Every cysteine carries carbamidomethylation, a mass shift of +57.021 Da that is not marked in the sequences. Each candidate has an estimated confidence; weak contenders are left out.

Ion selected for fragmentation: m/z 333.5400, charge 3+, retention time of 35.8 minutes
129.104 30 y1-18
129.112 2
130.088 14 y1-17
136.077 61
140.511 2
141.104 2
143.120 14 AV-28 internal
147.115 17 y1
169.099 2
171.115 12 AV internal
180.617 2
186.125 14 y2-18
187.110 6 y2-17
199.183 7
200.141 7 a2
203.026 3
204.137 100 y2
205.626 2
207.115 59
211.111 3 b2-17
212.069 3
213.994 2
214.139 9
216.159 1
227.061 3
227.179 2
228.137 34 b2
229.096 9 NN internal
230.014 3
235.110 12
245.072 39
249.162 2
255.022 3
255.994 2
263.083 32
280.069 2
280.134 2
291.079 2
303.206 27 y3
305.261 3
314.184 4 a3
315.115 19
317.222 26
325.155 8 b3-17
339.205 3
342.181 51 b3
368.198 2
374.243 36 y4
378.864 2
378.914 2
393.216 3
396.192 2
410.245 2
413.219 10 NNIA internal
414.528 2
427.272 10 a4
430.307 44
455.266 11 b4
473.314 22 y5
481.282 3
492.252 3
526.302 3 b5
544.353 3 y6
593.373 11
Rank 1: INNIAVAVGK (confidence 0.99)
Molecular formula: C44H79N13O13
Error: +6.1 ppm
Intensity explained: 54%
Bond coverage: 8 of 9
Protein's organism: Homo sapiens

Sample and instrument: organism=Homo sapiens. Digestion enzyme: trypsin. Fragment ions were generated by HCD.